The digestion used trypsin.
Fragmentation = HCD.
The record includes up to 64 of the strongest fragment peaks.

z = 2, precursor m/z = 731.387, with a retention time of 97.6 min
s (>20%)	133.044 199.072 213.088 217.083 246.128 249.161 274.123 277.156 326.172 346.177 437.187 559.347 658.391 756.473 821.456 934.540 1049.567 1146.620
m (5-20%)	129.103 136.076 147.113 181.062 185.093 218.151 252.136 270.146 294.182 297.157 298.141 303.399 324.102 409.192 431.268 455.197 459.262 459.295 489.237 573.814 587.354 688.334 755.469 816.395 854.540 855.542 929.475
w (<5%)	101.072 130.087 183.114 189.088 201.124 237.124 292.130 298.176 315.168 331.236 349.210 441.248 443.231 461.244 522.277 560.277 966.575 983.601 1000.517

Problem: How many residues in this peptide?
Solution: It contains 13 residues.

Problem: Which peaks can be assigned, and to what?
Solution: {"101.072": "imm Q", "129.103": "y1-18", "130.087": "y1-17", "136.076": "imm Y", "147.113": "y1", "189.088": "a2", "199.072": "b2-18", "201.124": "y2-17", "217.083": "b2", "218.151": "y2", "298.141": "b3-18", "326.172": "int PDL", "331.236": "y3", "441.248": "int AQQL", "459.262": "y8-17^2", "459.295": "y4", "489.237": "int PDLY", "560.277": "int PDLYA", "573.814": "y10^2", "587.354": "y5", "658.391": "y6", "688.334": "int PDLYAQ", "821.456": "y7", "934.540": "y8", "1049.567": "y9", "1146.620": "y10"}

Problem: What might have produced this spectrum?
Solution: ESVPDLYAQQLAK (99%)

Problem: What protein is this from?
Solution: Probable 2-oxoadipate dehydrogenase complex component E1 homolog (Oadh, Q9VA02), residues 456 to 468.

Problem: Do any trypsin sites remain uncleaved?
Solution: None were missed.